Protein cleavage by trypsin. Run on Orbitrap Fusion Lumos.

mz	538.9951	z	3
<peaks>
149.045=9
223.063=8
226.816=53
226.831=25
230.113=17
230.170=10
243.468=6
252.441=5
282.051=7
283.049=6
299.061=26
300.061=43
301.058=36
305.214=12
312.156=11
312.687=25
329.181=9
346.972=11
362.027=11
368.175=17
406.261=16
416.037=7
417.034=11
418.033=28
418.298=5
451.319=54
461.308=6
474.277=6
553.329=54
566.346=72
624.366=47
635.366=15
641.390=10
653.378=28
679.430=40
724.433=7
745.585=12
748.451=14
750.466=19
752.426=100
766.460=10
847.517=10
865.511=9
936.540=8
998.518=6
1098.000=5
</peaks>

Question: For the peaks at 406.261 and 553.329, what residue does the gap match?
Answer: The gap is 147.068, which matches phenylalanine (F), residue mass 147.068.

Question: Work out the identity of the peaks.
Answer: 451.319 y1, 566.346 y2, 679.430 y3, 750.466 y4, 406.261 b1, 553.329 b2, 624.366 b3, 752.426 b4, 865.511 b5, 936.540 b6, 724.433 a4, 305.214 tag ion

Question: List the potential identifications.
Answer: [TMTpro]-TFAQLALDK[TMTpro] - 99%

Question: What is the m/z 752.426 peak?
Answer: m/z 752.426 = b4; the first 4 residues (TFAQ), charge 1+.

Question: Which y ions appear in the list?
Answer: y1, y2, y3 and y4.

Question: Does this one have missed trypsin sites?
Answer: Count: 0.

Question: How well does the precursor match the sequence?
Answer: Error -0.2 ppm vs. calculated m/z 538.9952.